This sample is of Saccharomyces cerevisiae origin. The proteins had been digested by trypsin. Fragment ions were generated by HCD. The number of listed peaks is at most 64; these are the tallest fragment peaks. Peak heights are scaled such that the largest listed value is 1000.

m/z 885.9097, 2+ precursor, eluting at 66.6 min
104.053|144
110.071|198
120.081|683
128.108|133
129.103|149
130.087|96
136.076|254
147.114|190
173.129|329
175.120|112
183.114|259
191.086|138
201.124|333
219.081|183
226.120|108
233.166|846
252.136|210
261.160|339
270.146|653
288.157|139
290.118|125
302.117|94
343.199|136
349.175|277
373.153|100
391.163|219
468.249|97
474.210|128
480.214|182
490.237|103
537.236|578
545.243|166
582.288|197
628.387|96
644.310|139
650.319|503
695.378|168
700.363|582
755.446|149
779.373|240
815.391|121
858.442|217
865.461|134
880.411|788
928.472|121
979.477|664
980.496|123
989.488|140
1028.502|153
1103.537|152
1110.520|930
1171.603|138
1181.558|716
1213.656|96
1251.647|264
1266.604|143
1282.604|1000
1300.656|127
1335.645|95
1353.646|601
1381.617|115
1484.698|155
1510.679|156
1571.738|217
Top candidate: FIEDYNMYLNSFSK
Match confidence: almost certain, 99%
Modified residues: none; Monoisotopic mass: 1769.7971 Da; Error: +4.4 ppm; Share of listed intensity explained: 24%; Bond coverage: 10 of 13; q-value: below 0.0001; Protein: DNA-directed RNA polymerase, mitochondrial (RPO41, P13433); Residues: 147-160; Taxon: Saccharomyces cerevisiae; Measured neutral mass: 1769.805 Da; Order not fixed by the main ion series: F1-I2, S11-S13
Annotated peaks: a2 = 233.166; imm F = 120.081; b2 = 261.160; imm Y = 136.076; y7 = 858.442; y5 = 582.288; y1 = 147.114; y6 = 695.378; y12 = 1510.679; y9 = 1103.537; y1-H2O = 129.103; imm M = 104.053; y10 = 1266.604; y8 = 989.488; y11 = 1381.617; y4 = 468.249; y1-NH3 = 130.087
Looks chimeric with: VTSMATAMVTELGMSDK, 2+, precursor 886.42. Ions: b2 = 201.124; b3 = 288.157; y3 = 349.175; y4 = 480.214; b5 = 490.237; y5 = 537.236; y6 = 650.319; y8 = 880.411; y10 = 1110.520; y11 = 1181.558; y12 = 1282.604; y13 = 1353.646; y14 = 1484.698